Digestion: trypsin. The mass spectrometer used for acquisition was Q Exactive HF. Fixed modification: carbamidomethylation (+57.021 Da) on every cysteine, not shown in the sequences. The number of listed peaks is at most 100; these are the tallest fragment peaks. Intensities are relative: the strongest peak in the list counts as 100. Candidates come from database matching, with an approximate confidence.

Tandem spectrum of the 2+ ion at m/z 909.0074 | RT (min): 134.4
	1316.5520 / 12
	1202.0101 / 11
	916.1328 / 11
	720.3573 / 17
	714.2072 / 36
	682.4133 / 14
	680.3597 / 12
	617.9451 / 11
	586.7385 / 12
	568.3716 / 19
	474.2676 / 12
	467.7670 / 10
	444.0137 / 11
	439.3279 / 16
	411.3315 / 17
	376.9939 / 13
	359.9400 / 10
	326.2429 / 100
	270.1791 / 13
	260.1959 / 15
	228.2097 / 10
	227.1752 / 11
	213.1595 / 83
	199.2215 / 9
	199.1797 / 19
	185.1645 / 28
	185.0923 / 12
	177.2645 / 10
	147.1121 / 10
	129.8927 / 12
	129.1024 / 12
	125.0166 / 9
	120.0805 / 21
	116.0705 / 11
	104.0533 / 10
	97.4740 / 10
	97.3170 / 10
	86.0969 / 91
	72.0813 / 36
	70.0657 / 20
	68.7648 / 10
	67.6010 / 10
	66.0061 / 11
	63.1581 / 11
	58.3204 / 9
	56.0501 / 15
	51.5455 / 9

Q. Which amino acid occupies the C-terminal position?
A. Lysine [K].

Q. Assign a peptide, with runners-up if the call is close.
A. VLLLENINLDAADYLK
Match probability: 0.99

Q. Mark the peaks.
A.
- 72.0813: Imm-V
- 86.0969: Imm-L/I
- 129.1024: y1-H2O
- 147.1121: y1
- 185.1645: a2
- 199.1797: internal-LL-CO
- 213.1595: b2
- 227.1752: internal-LL
- 260.1959: y2
- 326.2429: b3
- 411.3315: a4
- 439.3279: b4
- 568.3716: b5
- 680.3597: y6
- 682.4133: b6

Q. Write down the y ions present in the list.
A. y1, y2 and y6.

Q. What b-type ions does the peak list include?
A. b2, b3, b4, b5 and b6.